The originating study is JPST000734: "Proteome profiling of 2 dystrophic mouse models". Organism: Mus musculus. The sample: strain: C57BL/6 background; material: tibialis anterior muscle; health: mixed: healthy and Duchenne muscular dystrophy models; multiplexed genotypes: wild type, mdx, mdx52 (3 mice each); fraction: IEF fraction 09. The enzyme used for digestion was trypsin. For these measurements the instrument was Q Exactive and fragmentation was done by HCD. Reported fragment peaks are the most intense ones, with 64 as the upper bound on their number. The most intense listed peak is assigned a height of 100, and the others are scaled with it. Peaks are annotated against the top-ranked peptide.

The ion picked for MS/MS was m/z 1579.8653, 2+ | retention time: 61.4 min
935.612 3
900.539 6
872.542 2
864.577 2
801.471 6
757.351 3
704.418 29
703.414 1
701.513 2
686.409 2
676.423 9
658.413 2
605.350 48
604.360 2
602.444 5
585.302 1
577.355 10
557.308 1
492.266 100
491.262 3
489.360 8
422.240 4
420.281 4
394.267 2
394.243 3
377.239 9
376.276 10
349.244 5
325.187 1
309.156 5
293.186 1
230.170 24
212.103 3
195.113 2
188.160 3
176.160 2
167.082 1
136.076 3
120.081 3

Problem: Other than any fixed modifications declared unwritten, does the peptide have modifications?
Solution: Yes, modified as follows: a TMT 6/10/11-plex tag on the N-terminus and a TMT 6/10/11-plex tag on K24.

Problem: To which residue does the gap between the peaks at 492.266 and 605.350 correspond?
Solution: It works out to 113.084, which fits leucine or isoleucine (L/I) (residue mass 113.084).

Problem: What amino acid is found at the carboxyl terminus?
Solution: It is lysine (K).

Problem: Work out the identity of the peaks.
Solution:
120.081	imm F
136.076	imm Y
195.113	internal-PP
212.103	internal-PN
230.170	whole tag
309.156	internal-PPN
325.187	internal-PNL
349.244	a1
376.276	y1
377.239	b1
422.240	internal-PPNL
489.360	y2
492.266	b2
577.355	a3
585.302	internal-PPNLY
602.444	y3
605.350	b3
676.423	a4
686.409	b4-H2O
701.513	y4
704.418	b4
801.471	b5
864.577	y5
872.542	a6
900.539	b6
935.612	y6

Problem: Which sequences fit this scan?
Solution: (tmt)-FDLVPVPPNLYGDFFTGDAYVILK(tmt)
Match confidence: almost certain

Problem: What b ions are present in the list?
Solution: b1, b2, b3, b4, b5 and b6.

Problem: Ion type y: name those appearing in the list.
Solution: y1, y2, y3, y4, y5 and y6.

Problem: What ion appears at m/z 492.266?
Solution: At m/z 492.266: b2, corresponding to the first 2 residues (FD), charge 1+.